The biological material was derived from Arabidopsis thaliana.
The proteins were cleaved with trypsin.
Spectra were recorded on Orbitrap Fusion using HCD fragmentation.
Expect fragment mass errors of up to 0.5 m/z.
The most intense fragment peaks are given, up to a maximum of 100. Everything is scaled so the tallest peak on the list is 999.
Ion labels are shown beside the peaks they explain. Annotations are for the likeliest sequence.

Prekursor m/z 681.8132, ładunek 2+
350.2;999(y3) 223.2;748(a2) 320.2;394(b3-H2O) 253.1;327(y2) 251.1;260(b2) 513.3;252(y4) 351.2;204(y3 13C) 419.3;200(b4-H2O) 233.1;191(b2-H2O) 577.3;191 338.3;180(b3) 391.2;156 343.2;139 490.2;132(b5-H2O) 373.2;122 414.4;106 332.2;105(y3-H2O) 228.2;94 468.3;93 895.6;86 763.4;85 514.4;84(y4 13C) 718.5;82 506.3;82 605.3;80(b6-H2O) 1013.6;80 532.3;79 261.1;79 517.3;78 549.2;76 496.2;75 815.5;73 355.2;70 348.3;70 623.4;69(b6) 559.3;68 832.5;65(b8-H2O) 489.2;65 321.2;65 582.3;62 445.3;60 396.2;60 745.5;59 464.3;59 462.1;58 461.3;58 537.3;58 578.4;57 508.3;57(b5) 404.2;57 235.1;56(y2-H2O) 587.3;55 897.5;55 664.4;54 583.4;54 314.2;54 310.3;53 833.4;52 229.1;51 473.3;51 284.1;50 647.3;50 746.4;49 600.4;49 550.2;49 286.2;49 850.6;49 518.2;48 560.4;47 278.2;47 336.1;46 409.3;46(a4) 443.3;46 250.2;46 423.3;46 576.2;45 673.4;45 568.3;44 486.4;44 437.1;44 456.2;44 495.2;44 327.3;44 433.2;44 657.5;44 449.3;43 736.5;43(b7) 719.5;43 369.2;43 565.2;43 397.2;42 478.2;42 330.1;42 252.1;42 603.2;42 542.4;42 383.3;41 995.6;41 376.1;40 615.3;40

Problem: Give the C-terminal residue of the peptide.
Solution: Phenylalanine (F).

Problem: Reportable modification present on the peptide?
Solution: None to report.

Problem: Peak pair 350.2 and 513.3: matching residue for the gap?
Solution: The gap amounts to 163.1; the matching residue is tyrosine (Y) at residue mass 163.1.

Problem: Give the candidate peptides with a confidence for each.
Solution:
#1 SYSVADLNYPSF, 99%

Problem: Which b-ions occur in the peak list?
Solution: b2, b3, b5, b6 and b7.

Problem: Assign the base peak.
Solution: That peak, m/z 350.2, is y3: the last 3 residues (PSF), charge 1+.

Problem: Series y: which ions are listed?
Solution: y2, y3 and y4.